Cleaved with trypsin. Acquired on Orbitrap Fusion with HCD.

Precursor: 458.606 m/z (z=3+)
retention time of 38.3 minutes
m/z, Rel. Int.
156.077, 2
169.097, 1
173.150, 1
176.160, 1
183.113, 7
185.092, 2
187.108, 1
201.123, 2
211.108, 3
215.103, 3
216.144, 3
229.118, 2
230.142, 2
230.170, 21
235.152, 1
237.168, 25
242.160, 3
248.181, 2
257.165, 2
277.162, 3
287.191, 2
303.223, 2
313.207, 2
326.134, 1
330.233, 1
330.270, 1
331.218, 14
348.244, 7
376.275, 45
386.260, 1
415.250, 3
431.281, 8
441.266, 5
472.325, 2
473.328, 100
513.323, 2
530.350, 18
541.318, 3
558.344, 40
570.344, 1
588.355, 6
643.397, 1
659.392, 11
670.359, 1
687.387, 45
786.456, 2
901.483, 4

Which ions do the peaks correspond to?
473.328 [y2] | 376.275 [y1] | 687.387 [b4] | 558.344 [b3] | 237.168 [y2++] | 230.170 [intact tag] | 530.350 [a3] | 331.218 [b1] | 659.392 [a4] | 431.281 [a2] | 588.355 [y3] | 441.266 [b2-H2O] | 901.483 [b6] | 215.103 [internal-VD] | 211.108 [internal-VE-H2O] | 541.318 [b3-NH3] | 303.223 [a1] | 201.123 [internal-VE-CO] | 786.456 [b5] | 229.118 [internal-VE] | 187.108 [internal-VD-CO] | 570.344 [y3-H2O] | 670.359 [b4-NH3]

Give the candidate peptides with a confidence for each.
- [+229.1629]-TQVEVDPK[+229.1629] 99%

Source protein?
LD15586p (l(2)k09913, Q7K274), residues 128 to 135.

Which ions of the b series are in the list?
b1, b3, b4, b5 and b6.